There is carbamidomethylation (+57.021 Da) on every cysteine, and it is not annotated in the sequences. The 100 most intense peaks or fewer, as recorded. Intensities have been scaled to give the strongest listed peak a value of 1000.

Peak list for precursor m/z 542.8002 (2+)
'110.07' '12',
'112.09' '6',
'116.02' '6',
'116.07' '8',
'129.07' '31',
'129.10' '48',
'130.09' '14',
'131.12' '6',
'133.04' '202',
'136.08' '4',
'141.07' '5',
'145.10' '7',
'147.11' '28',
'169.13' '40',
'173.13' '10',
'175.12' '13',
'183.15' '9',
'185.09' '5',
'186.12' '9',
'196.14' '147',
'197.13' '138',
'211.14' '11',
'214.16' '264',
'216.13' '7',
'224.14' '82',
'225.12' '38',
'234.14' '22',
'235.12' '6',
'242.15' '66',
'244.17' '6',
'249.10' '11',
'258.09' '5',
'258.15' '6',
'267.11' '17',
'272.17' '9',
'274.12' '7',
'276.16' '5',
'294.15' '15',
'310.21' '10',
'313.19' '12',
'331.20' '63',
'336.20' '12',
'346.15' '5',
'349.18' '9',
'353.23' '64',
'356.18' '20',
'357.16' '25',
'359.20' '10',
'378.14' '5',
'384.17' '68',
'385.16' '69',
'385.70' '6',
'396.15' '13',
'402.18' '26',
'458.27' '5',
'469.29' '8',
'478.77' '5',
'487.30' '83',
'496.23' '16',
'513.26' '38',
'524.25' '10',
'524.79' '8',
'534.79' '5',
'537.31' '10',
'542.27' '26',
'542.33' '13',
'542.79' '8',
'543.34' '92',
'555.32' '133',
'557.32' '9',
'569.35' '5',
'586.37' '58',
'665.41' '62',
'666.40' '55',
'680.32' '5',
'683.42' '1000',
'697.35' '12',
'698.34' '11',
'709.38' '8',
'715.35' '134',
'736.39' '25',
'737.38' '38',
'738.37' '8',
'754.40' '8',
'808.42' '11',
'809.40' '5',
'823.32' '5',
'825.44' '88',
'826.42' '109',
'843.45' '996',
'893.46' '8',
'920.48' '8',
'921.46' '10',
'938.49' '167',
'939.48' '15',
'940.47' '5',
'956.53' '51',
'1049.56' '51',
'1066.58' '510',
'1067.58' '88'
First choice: QICPVRPSK
Reliability: high
Chemical formula: C46H81N15O13S
Precursor mass error: -0.0 ppm
Backbone bonds with an ion: 8 of 8
Measured neutral mass: 1083.586 Da
Order not shown by the fragments: none
Ion assignments:
147.11 y1
234.14 y2
331.20 y3
487.30 y4
586.37 y5
683.42 y6
843.45 y7
956.53 y8
478.77 y8++
242.15 b2
402.18 b3
754.40 b6
938.49 b8
129.10 y1-H2O
130.09 y1-NH3
216.13 y2-H2O
313.19 y3-H2O
469.29 y4-H2O
569.35 y5-NH3
665.41 y6-H2O
666.40 y6-NH3
825.44 y7-H2O
826.42 y7-NH3
224.14 b2-H2O
225.12 b2-NH3
384.17 b3-H2O
385.16 b3-NH3
736.39 b6-H2O
737.38 b6-NH3
920.48 b8-H2O
921.46 b8-NH3
214.16 a2
169.13 int(PV-CO)
185.09 int(PS)
197.13 int(PV)
258.09 int(CP)
274.12 int(IC)
353.23 int(PVR)
357.16 int(CPV)
513.26 int(CPVR)
537.31 int(PVRPS)
112.09 immonium R-NH3
133.04 immonium C(cam)

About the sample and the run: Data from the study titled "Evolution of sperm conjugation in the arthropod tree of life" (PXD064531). Sample conditions: organism: Cuerna striata; material: spermatostyles (pooled from several males); extract: SDS-PAGE gel slice, in-gel tryptic digest; fraction: gel slice 3. Protein cleavage by trypsin. The instrument was Orbitrap Fusion Lumos.